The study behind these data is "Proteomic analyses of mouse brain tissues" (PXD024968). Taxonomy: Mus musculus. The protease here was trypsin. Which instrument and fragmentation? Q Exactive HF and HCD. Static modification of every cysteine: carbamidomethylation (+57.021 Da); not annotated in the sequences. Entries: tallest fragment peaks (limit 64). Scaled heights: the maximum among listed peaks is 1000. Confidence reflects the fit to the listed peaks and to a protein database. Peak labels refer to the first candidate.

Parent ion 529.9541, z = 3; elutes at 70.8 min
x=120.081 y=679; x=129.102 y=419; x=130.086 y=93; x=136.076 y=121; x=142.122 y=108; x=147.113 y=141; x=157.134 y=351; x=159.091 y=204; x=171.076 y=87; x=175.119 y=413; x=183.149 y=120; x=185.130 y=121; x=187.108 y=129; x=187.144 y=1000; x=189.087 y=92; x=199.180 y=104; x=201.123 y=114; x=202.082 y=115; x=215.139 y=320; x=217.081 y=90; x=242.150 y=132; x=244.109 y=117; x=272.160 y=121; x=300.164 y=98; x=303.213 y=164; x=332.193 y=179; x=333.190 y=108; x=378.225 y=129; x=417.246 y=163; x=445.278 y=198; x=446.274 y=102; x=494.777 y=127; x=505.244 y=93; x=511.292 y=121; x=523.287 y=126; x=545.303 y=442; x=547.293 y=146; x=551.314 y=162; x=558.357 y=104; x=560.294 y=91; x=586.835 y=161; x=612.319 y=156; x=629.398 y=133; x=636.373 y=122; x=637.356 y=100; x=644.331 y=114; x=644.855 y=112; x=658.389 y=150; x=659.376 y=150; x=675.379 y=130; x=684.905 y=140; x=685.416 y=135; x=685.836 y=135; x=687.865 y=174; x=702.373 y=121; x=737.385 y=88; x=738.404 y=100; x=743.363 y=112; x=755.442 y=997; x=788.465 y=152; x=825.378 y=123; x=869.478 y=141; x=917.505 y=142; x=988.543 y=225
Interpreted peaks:
175.119,y1
417.246,y3
545.303,y4
658.389,y5
755.442,y6
378.225,y6++
869.478,y7
215.139,b2
272.160,b3
187.144,a2
120.081,F immonium
Peptide: TIGVSNFNPLQIER
Certainty: very high, 99%
Chemical formula: C70H114N20O22
Theoretical neutral mass: 1586.8417 Da
Bonds covered: 8 of 13
Source protein: Aldo-keto reductase family 1 member B1 (Akr1b1, P45376)
Protein positions: 156-169
Organism: Mus musculus
Neutral mass: 1586.840 Da